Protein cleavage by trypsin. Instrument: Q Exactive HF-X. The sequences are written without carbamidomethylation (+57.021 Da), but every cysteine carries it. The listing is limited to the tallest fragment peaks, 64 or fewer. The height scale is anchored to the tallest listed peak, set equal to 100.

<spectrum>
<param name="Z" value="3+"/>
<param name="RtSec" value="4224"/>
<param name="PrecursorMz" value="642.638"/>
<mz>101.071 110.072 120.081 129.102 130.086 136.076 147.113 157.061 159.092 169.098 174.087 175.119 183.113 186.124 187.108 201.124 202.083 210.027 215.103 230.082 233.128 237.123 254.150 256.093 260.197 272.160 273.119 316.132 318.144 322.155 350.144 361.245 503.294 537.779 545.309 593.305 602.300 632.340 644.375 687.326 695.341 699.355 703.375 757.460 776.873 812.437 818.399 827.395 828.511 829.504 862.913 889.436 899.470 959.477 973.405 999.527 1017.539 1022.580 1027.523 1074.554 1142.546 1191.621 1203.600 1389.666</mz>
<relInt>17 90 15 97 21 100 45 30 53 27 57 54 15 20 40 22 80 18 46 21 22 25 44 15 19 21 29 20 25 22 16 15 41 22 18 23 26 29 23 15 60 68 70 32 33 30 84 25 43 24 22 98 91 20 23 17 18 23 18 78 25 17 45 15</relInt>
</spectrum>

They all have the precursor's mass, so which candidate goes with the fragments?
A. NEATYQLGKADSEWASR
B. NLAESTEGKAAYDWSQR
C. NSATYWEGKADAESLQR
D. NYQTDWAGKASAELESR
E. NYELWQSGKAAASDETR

C - NSATYWEGKADAESLQR. The b and y ion matches total 1 for A, 1 for B, 18 for C, 1 for D and 1 for E.

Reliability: secure
Fragment annotation: [(101.071, "immonium Q"), (136.076, "immonium Y"), (159.092, "immonium W"), (174.087, "a2"), (175.119, "y1"), (183.113, "internal SL-H2O"), (186.124, "internal GK"), (201.124, "internal SL"), (202.083, "b2"), (256.093, "b3-NH3"), (273.119, "b3"), (316.132, "internal WE"), (503.294, "y4"), (537.779, "y10 2+"), (593.305, "y11-H2O 2+"), (602.300, "y11 2+"), (632.340, "y5"), (695.341, "y12 2+"), (703.375, "y6"), (776.873, "y13 2+"), (818.399, "y7"), (827.395, "y14 2+"), (862.913, "y15 2+"), (889.436, "y8"), (999.527, "y9-H2O"), (1017.539, "y9"), (1074.554, "y10"), (1203.600, "y11"), (1389.666, "y12")]